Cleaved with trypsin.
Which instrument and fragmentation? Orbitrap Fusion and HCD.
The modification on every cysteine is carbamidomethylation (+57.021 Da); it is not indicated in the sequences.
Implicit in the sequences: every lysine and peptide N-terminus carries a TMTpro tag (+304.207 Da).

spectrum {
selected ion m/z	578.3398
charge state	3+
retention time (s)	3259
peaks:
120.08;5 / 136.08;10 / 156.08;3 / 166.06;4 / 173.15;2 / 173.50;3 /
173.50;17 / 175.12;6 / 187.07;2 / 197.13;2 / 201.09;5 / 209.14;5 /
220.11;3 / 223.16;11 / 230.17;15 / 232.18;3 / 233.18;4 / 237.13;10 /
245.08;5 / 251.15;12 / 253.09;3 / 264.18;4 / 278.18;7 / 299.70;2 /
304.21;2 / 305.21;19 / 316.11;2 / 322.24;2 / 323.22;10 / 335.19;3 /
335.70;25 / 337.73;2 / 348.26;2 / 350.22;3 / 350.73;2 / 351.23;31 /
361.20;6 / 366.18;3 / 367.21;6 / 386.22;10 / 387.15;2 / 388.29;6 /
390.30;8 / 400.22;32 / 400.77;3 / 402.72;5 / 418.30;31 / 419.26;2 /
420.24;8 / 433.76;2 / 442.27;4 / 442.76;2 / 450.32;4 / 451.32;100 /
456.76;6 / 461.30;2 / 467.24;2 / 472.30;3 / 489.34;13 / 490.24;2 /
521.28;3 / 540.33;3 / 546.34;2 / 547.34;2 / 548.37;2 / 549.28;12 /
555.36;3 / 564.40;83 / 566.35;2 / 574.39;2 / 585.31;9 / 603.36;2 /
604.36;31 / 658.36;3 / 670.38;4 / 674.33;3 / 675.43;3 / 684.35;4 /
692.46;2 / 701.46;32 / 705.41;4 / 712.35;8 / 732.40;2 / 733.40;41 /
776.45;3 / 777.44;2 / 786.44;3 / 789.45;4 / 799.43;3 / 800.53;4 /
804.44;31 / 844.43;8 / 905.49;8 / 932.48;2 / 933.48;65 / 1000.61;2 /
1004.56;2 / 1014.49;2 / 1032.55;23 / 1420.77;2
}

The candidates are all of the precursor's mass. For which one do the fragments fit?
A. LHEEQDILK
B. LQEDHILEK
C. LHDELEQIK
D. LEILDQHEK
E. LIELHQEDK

C, that is, LHDELEQIK.

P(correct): 99%
Assignments: 451.32: y(1), 564.40: y(2), 400.22: b(4)++, 418.30: b(1), 335.70: b(3)++, 305.21: tag ion, 585.31: b(7)++, 390.30: a(1), 278.18: b(2)++, 456.76: b(5)++, 670.38: b(3), 799.43: b(4), 521.28: b(6)++, 675.43: y(3)-NH3, 658.36: y(8)++, 555.36: b(2), 692.46: y(3)